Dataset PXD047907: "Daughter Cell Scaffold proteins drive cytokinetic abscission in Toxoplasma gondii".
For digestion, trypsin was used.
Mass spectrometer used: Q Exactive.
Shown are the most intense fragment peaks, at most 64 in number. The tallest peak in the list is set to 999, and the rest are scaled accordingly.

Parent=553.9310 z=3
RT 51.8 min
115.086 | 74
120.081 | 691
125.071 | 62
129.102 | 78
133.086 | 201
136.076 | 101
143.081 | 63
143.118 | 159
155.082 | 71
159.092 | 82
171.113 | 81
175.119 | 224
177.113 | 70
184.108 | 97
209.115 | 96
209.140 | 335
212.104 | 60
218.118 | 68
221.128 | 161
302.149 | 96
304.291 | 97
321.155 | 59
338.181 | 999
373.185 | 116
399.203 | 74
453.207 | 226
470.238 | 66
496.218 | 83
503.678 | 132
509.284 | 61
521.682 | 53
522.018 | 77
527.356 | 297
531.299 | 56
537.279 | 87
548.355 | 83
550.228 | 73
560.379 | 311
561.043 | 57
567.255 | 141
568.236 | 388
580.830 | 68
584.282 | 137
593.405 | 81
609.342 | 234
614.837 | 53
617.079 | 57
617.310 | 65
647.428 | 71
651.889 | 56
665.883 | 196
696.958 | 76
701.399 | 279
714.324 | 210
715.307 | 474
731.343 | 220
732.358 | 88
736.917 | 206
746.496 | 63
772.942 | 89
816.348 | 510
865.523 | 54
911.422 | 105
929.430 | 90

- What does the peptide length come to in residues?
  Residues: 14.

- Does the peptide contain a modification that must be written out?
  No modifications to list.

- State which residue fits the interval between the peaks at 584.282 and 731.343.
  They sit 147.061 apart, and that matches phenylalanine (F) (residue mass 147.068).

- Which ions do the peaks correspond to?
  y(1) +R 175.12
y(2) +Y 338.18
y(3) +D 453.21
y(4) +D 568.24
y(5) +F 715.31
y(6) +T 816.35
y(7) +L 929.43
b(2) +NP 212.10
b(6) 584.28
b(7) +F 731.34
y(2)-NH3 321.16
y(4)-H2O 550.23
y(7)-H2O 911.42
b(5)-NH3 496.22
b(6)-NH3 567.26
b(7)-NH3 714.32
a(2) 184.11
int. PG 155.08
int. PGF 302.15
int. PGFA 373.19
int. PPGF 399.20
int. PPGFA 470.24
int. PPGFAF 617.31
Imm-F 120.08
Imm-Y 136.08

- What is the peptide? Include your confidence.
  NPPGFAFLTFDDYR, confident

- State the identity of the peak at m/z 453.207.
  Ion y(3) is the peak at m/z 453.207: the last 3 residues (DYR), charge 1+.

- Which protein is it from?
  RNA recognition motif-containing protein (TGGT1_211420, S7VTD0), residues 46 to 59.

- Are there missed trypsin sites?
  None were missed.